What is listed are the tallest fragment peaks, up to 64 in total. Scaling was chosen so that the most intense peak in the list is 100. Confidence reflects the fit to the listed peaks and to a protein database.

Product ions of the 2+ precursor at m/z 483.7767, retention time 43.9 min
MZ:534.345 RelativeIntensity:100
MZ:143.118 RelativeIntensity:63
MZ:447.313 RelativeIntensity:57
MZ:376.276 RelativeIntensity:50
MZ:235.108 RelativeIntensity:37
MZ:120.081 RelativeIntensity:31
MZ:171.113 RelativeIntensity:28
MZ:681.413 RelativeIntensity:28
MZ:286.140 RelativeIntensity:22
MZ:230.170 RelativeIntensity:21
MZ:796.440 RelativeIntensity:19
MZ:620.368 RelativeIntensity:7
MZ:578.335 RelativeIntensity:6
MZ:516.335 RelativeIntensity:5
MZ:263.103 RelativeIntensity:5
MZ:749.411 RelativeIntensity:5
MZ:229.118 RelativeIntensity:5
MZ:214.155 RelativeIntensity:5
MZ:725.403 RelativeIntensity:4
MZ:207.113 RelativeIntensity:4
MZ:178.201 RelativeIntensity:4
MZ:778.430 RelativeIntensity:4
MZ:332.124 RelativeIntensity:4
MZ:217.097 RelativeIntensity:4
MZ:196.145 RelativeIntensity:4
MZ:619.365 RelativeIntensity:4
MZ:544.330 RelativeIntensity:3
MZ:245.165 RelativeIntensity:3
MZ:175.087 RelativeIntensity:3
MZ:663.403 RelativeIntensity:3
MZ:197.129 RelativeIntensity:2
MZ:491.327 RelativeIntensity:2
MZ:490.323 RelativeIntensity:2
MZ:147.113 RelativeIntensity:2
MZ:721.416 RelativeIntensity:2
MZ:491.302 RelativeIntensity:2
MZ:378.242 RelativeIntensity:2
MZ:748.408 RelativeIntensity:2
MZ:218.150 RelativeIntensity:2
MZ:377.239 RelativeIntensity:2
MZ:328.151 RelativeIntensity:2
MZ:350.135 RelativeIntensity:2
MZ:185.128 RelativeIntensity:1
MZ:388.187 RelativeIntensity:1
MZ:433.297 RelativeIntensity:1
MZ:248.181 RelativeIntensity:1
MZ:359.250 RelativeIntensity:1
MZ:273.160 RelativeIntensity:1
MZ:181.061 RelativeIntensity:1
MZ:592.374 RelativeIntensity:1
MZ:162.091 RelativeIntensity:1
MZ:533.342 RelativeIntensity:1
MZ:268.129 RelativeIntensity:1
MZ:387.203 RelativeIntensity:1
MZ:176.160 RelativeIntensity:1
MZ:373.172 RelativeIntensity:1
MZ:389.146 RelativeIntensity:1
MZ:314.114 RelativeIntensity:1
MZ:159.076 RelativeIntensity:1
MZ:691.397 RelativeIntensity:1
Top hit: AVAYGEK[TMT6plex]
Match confidence: fairly confident
Lower-ranked matches: -
Modifications: a TMT 6/10/11-plex tag on K7
Elemental formula: C41[13C]4H72N9[15N]O13
Matched intensity: 35%
Bonds covered: 3 of 6
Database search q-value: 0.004
Protein's organism: Mus musculus
Order not fixed by the main ion series: A1-V2, Y4-E6
Ions assigned:
MZ:534.345 RelativeIntensity:100 ion:n/a
MZ:143.118 RelativeIntensity:63 ion:a_2
MZ:447.313 RelativeIntensity:57 ion:n/a
MZ:376.276 RelativeIntensity:50 ion:y_1
MZ:235.108 RelativeIntensity:37 ion:n/a
MZ:120.081 RelativeIntensity:31 ion:n/a
MZ:171.113 RelativeIntensity:28 ion:b_2
MZ:681.413 RelativeIntensity:28 ion:n/a
MZ:286.140 RelativeIntensity:22 ion:n/a
MZ:230.170 RelativeIntensity:21 ion:whole tag
MZ:796.440 RelativeIntensity:19 ion:y_5
MZ:620.368 RelativeIntensity:7 ion:n/a
MZ:578.335 RelativeIntensity:6 ion:n/a
MZ:516.335 RelativeIntensity:5 ion:n/a
MZ:263.103 RelativeIntensity:5 ion:n/a
MZ:749.411 RelativeIntensity:5 ion:n/a
MZ:229.118 RelativeIntensity:5 ion:n/a
MZ:214.155 RelativeIntensity:5 ion:a_3
MZ:725.403 RelativeIntensity:4 ion:y_4
MZ:207.113 RelativeIntensity:4 ion:n/a
MZ:178.201 RelativeIntensity:4 ion:n/a
MZ:778.430 RelativeIntensity:4 ion:y_5-H2O
MZ:332.124 RelativeIntensity:4 ion:YGE-H2O internal
MZ:217.097 RelativeIntensity:4 ion:n/a
MZ:196.145 RelativeIntensity:4 ion:n/a
MZ:619.365 RelativeIntensity:4 ion:n/a
MZ:544.330 RelativeIntensity:3 ion:y_3-H2O
MZ:245.165 RelativeIntensity:3 ion:n/a
MZ:175.087 RelativeIntensity:3 ion:n/a
MZ:663.403 RelativeIntensity:3 ion:n/a
MZ:197.129 RelativeIntensity:2 ion:n/a
MZ:491.327 RelativeIntensity:2 ion:n/a
MZ:490.323 RelativeIntensity:2 ion:n/a
MZ:147.113 RelativeIntensity:2 ion:n/a
MZ:721.416 RelativeIntensity:2 ion:n/a
MZ:491.302 RelativeIntensity:2 ion:n/a
MZ:378.242 RelativeIntensity:2 ion:n/a
MZ:748.408 RelativeIntensity:2 ion:n/a
MZ:218.150 RelativeIntensity:2 ion:n/a
MZ:377.239 RelativeIntensity:2 ion:n/a
MZ:328.151 RelativeIntensity:2 ion:n/a
MZ:350.135 RelativeIntensity:2 ion:YGE internal
MZ:185.128 RelativeIntensity:1 ion:n/a
MZ:388.187 RelativeIntensity:1 ion:n/a
MZ:433.297 RelativeIntensity:1 ion:n/a
MZ:248.181 RelativeIntensity:1 ion:n/a
MZ:359.250 RelativeIntensity:1 ion:y_1-NH3
MZ:273.160 RelativeIntensity:1 ion:n/a
MZ:181.061 RelativeIntensity:1 ion:n/a
MZ:592.374 RelativeIntensity:1 ion:n/a
MZ:162.091 RelativeIntensity:1 ion:n/a
MZ:533.342 RelativeIntensity:1 ion:n/a
MZ:268.129 RelativeIntensity:1 ion:n/a
MZ:387.203 RelativeIntensity:1 ion:b_4-H2O
MZ:176.160 RelativeIntensity:1 ion:n/a
MZ:373.172 RelativeIntensity:1 ion:n/a
MZ:389.146 RelativeIntensity:1 ion:n/a
MZ:314.114 RelativeIntensity:1 ion:n/a
MZ:159.076 RelativeIntensity:1 ion:n/a
MZ:691.397 RelativeIntensity:1 ion:n/a

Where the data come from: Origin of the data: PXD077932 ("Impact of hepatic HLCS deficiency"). The sample was obtained from Mus musculus. Conditions of this sample: run type: fraction series; material: liver; genotype: Hlcs floxed; time: 24 h fasted; tmt mix: eGFP-injected control and iCre-injected Hlcs liver knockout; fraction: 16. Proteolysis: trypsin. For these measurements the instrument was Orbitrap Fusion Lumos and fragmentation was done by HCD.